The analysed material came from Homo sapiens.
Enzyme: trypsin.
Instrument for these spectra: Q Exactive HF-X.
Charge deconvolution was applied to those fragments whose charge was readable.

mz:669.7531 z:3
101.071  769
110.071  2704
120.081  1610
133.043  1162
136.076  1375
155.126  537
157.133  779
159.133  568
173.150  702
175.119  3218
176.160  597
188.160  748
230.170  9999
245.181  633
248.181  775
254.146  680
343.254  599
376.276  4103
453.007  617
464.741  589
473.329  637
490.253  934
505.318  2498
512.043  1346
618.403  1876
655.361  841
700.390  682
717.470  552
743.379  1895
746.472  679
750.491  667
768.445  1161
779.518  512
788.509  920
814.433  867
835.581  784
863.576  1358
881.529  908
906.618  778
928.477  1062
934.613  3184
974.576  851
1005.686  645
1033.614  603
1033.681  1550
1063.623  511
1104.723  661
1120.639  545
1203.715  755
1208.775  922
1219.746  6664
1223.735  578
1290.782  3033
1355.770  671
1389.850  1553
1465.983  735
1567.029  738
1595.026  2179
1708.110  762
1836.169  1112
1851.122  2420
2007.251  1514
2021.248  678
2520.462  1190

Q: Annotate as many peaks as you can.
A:
376.276,y1
505.318,y2
618.403,y3
717.470,y4
788.509,y5
974.576,y7
750.491,b2
863.576,b3
934.613,b4
1033.681,b5
1104.723,b6
1219.746,b7
1290.782,b8
1389.850,b9
835.581,a3
906.618,a4
1005.686,a5
2007.251,precursor
136.076,imm. Y
230.170,cleaved tag

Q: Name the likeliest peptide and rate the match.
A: (tmt)-YK(tmt)LAVADAVIEK(tmt) (very strong, 99%)